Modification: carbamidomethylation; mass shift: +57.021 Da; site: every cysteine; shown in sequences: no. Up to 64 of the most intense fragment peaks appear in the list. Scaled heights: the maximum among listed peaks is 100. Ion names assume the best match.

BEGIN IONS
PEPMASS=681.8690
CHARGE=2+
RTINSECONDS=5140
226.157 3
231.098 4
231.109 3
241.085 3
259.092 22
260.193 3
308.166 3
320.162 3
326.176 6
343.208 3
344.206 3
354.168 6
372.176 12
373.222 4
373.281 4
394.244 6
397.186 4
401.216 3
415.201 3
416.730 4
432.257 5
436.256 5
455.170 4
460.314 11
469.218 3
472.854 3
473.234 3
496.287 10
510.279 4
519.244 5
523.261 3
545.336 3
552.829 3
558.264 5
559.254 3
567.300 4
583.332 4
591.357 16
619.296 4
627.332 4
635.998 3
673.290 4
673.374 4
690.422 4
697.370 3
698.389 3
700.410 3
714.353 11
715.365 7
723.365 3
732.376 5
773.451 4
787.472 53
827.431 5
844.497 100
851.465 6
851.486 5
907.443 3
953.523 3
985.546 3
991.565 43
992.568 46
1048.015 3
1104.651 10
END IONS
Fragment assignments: 260.193 y2, 373.281 y3, 460.314 y4, 591.357 y5, 690.422 y6, 787.472 y7, 394.244 y7²⁺, 844.497 y8, 991.565 y9, 496.287 y9²⁺, 1104.651 y10, 552.829 y10²⁺, 259.092 b2, 372.176 b3, 519.244 b4, 241.085 b2-H2O, 354.168 b3-H2O, 231.098 a2, 401.216 internal-FGPV, 415.201 internal-PVMS, 992.568 y9 iso1
Best candidate: EEIFGPVMSILK (likely); EEIFGPVMSLLK (unlikely)
These differ only by I and L, which have the same mass.

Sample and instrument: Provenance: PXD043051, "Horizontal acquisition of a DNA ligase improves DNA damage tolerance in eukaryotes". The biological material was derived from Adineta vaga. Sample conditions: material: whole animal soluble protein extract. Protease: trypsin. Instrument for these spectra: timsTOF Pro.